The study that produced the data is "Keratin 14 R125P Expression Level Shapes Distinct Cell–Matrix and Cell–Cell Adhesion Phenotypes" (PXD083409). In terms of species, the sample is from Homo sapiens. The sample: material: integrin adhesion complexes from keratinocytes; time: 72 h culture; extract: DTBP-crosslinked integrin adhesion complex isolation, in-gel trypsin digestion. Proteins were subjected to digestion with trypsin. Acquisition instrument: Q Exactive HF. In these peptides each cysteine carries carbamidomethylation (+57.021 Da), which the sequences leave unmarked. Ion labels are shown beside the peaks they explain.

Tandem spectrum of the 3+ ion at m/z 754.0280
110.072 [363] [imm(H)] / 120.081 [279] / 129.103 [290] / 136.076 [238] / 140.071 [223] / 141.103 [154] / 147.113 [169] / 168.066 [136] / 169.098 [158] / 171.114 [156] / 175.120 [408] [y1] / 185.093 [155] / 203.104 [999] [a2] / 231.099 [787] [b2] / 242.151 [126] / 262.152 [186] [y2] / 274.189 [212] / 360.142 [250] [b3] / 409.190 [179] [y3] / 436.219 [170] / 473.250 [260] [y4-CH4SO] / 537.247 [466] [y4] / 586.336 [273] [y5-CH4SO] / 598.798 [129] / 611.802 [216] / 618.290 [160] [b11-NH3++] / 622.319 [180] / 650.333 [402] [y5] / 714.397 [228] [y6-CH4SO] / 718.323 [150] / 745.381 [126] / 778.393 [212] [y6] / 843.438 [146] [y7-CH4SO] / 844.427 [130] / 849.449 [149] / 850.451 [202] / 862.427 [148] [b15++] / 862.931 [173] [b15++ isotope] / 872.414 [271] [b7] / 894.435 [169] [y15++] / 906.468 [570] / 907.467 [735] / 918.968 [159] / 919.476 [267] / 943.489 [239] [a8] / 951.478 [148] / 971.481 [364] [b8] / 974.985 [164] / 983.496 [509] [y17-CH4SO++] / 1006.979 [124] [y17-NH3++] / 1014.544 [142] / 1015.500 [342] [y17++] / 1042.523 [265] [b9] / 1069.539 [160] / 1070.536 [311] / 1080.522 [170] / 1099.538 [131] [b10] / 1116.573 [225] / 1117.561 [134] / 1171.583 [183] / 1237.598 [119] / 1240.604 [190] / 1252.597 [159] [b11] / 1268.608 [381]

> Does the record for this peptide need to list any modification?
Yes. Mods: oxidation on H11 and oxidation on M17.

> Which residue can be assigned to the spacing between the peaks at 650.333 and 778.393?
A difference of 128.060 is observed; it matches glutamine (Q), residue mass 128.059.

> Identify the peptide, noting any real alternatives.
TEELNREVAGH(ox)TEQLQM(ox)SR
Certainty: fairly high, 90%
Other contenders: n/a

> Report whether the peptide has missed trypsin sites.
The chain stayed uncut after R6, which makes 1.

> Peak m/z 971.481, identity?
The ion b8 gives the peak at m/z 971.481; it corresponds to the first 8 residues (TEELNREV), charge 1+.

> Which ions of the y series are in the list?
y1, y2, y3, y4, y5, y6, y15 and y17.

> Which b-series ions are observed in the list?
b2, b3, b7, b8, b9, b10, b11 and b15.